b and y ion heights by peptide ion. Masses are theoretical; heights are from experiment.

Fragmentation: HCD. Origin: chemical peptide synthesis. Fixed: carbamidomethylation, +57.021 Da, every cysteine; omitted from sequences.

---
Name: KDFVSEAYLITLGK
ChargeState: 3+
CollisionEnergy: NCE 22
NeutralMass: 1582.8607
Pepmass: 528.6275
ms2:
  147.113: 20  # y1
  204.134: 80  # y2
  244.129: 10  # b2
  266.179: 70  # y5²⁺
  317.218: 90  # y3
  322.721: 140  # y6²⁺
  353.674: 30  # b6²⁺
  389.193: 120  # b7²⁺
  391.198: 10  # b3
  404.252: 210  # y7²⁺
  418.266: 450  # y4
  439.771: 60  # y8²⁺
  470.724: 110  # b8²⁺
  490.266: 100  # b4
  527.266: 120  # b9²⁺
  531.350: 1000  # y5
  547.808: 20  # y10²⁺
  577.298: 50  # b5
  583.808: 30  # b10²⁺
  634.332: 30  # b11²⁺
  644.434: 760  # y6
  706.341: 360  # b6
  777.378: 710  # b7
  807.497: 370  # y7
  878.535: 110  # y8
  940.441: 500  # b8
  1007.577: 20  # y9
  1053.525: 160  # b9

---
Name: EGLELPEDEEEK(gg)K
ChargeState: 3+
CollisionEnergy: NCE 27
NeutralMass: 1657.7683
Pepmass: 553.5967
ms2:
  147.113: 20  # y1
  187.071: 30  # b2
  300.155: 30  # b3
  389.251: 50  # y2
  429.198: 30  # b4
  446.206: 20  # y6²⁺
  518.293: 40  # y3
  542.282: 40  # b5
  559.254: 1000  # y8²⁺
  615.796: 270  # y9²⁺
  639.335: 10  # b6
  647.336: 80  # y4
  680.317: 30  # y10²⁺
  736.859: 10  # y11²⁺
  765.370: 10  # y12²⁺
  776.378: 40  # y5
  883.404: 10  # b8
  891.405: 100  # y6
  1020.448: 50  # y7
  1117.501: 40  # y8

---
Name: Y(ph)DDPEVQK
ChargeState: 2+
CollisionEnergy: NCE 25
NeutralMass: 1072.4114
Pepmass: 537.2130
ms2:
  147.113: 270  # y1
  275.171: 340  # y2
  300.671: 30  # y5²⁺
  358.185: 40  # y6²⁺
  359.064: 340  # b2
  374.240: 170  # y3
  474.091: 100  # b3
  503.282: 70  # y4
  571.144: 20  # b4
  600.335: 1000  # y5
  700.186: 110  # b5
  715.362: 560  # y6
  799.255: 220  # b6
  830.389: 130  # y7
  927.313: 100  # b7

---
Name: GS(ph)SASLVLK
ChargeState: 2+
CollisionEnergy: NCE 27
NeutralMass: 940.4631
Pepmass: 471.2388
ms2:
  147.113: 790  # y1
  225.027: 100  # b2
  260.197: 700  # y2
  359.265: 230  # y3
  472.349: 200  # y4
  559.381: 1000  # y5
  630.419: 980  # y6
  717.451: 380  # y7

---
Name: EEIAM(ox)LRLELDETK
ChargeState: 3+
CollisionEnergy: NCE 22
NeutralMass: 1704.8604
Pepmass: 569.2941
ms2:
  248.160: 40  # y2
  259.092: 60  # b2
  377.203: 10  # y3
  492.230: 20  # y4
  502.275: 140  # y8²⁺
  558.817: 360  # y9²⁺
  605.314: 50  # y5
  632.334: 380  # y10²⁺
  665.340: 10  # b11²⁺
  667.853: 1000  # y11²⁺
  724.395: 420  # y12²⁺
  734.357: 30  # y6
  788.916: 20  # y13²⁺
  847.441: 30  # y7

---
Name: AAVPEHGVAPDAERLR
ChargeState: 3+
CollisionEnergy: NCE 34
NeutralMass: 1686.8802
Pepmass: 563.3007
ms2:
  143.081: 130  # b2
  175.119: 150  # y1
  222.656: 30  # y3²⁺
  242.150: 70  # b3
  288.203: 20  # y2
  322.696: 290  # y5²⁺
  428.735: 50  # y7²⁺
  444.304: 20  # y3
  464.254: 100  # y8²⁺
  513.788: 70  # y9²⁺
  542.299: 550  # y10²⁺
  610.828: 570  # y11²⁺
  644.384: 90  # y5
  662.326: 20  # b7
  675.350: 190  # y12²⁺
  723.876: 1000  # y13²⁺
  773.410: 80  # y14²⁺
  808.929: 20  # y15²⁺
  856.464: 50  # y7
  927.501: 50  # y8
  1083.591: 30  # y10
  1244.591: 20  # b13